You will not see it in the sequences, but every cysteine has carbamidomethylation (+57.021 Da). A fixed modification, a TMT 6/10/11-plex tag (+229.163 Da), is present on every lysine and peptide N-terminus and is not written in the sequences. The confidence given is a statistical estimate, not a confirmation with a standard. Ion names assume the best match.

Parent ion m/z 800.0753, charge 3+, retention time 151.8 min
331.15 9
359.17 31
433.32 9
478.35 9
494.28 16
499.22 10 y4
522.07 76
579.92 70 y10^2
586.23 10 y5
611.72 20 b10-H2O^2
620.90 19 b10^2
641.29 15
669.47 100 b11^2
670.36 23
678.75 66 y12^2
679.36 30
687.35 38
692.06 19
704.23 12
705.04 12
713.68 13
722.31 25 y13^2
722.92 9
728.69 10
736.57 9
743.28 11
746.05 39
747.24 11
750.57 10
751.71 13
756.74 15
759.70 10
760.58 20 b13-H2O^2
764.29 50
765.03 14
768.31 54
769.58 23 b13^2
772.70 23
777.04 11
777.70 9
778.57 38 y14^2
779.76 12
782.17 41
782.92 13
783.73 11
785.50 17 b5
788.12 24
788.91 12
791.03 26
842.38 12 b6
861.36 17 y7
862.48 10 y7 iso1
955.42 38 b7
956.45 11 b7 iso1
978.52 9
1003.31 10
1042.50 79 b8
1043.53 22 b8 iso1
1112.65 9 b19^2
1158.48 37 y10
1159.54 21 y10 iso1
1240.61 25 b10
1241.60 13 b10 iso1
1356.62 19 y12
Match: LEPESGLSPTPSLDCSPNLR (probable, 90%)
Modified residues: only the fixed ones | Molecular formula: C99[13C]4H169N26[15N]O36S | Precursor error: -0.3 ppm | Explained intensity: 49% | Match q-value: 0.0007 | Protein match: 5-cytosine rRNA methyltransferase NSUN4 (Nsun4, Q9CZ57) | Protein positions: 108-127

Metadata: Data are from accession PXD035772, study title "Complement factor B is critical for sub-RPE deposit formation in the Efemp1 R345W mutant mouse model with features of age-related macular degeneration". In terms of species, the sample is from Mus musculus. Proteolysis was carried out with trypsin. Spectra from Orbitrap Fusion Lumos, fragmentation method CID. Expect fragment mass errors of up to 0.5 m/z.